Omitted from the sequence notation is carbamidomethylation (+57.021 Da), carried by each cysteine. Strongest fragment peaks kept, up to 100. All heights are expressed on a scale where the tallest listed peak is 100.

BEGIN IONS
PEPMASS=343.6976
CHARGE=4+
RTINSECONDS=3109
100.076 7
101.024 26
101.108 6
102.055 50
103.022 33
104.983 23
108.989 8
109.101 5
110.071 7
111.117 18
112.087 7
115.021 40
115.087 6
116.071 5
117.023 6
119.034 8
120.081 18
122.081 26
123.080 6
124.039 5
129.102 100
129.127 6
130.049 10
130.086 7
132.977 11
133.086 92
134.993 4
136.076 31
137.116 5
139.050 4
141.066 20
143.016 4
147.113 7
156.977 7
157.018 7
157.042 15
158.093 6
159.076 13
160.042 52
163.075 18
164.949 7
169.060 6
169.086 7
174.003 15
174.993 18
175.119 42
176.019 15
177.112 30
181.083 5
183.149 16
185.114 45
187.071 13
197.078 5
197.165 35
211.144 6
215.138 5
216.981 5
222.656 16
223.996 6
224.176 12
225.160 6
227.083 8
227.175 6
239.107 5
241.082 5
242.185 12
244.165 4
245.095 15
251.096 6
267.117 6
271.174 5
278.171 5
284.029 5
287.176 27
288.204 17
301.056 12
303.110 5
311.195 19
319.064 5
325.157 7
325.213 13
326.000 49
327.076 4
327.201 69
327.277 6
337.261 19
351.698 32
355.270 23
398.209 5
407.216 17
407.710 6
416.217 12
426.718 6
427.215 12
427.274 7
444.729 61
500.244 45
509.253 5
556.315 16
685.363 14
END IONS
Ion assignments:
ion	m/z
y1+	175.119
y2+	288.204
y3++	222.656
y4++	287.176
y5++	351.698
y6++	416.217
y7++	444.729
y8++	509.253
b2+	242.185
b3+	355.270
b5++	271.174
y1-NH3+	158.093
y3-NH3+	427.274
y4-NH3+	556.315
y4-H2O++	278.171
y5-NH3+	685.363
y6-H2O++	407.216
y6-NH3++	407.710
y8-H2O++	500.244
b2-H2O+	224.176
b2-NH3+	225.160
b3-H2O+	337.261
a1+	101.108
a3+	327.277
imm(E)	102.055
imm(R-NH3)	112.087
Top candidate: KLLEGEEERLR [almost certain]
Modifications: none | Elemental formula: C58H102N18O20 | Theoretical neutral mass: 1370.7518 Da | Mass error: +6.9 ppm | Bonds covered: 9 of 10 | Protein match: Prelamin-A/C (LMNA, P02545) | Residues: 378-388 | Species: Homo sapiens | Order not shown by the fragments: K1-L2

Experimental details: The analysed material came from Homo sapiens. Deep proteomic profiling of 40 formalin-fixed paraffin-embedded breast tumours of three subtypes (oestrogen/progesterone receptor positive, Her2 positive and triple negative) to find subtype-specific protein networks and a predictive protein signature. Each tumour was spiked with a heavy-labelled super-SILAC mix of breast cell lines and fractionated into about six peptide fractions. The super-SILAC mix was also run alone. The sample: material: breast tumour tissue (FFPE) spiked with super-SILAC mix. Cleaved with trypsin. How were the ions fragmented? By HCD.